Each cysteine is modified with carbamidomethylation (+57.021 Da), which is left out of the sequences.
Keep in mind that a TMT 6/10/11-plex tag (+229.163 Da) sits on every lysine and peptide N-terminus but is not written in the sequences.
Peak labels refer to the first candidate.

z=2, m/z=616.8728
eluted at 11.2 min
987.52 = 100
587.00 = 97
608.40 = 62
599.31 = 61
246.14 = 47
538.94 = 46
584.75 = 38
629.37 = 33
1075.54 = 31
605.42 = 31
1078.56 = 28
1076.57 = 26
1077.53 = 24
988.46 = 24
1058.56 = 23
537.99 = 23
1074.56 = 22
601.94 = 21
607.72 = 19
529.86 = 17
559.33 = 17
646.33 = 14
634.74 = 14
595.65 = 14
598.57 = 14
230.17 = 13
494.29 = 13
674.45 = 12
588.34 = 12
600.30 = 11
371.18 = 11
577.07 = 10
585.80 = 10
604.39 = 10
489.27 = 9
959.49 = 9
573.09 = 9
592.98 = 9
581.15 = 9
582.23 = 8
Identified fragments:
  246.14 y2 +AR
  674.45 b2 +KS
  987.52 b5 +PSE
  494.29 b5 2+
  1058.56 b6 +A
  529.86 b6 2+
  559.33 y5 or a1
  646.33 y6 or a2
  607.72 p-H2O 2+
  988.46 b5 iso1
Plausible peptides:
#1 KSPSEAR [high]
Calculated monoisotopic mass: 1231.7290 Da | Precursor error: +1.6 ppm | Matched intensity: 29% | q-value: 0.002 | Protein: Microtubule-associated protein 1B (Map1b, P14873) | Taxon: Mus musculus | Residues whose order the peaks leave open: K1-S2, P3-E5

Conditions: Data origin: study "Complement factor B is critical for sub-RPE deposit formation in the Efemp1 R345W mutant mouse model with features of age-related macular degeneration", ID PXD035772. The sample under study is from Mus musculus. Protein digestion was performed with trypsin. Run on Orbitrap Fusion Lumos, fragmented with CID. Fragment masses are of low resolution, good to about 0.5 m/z.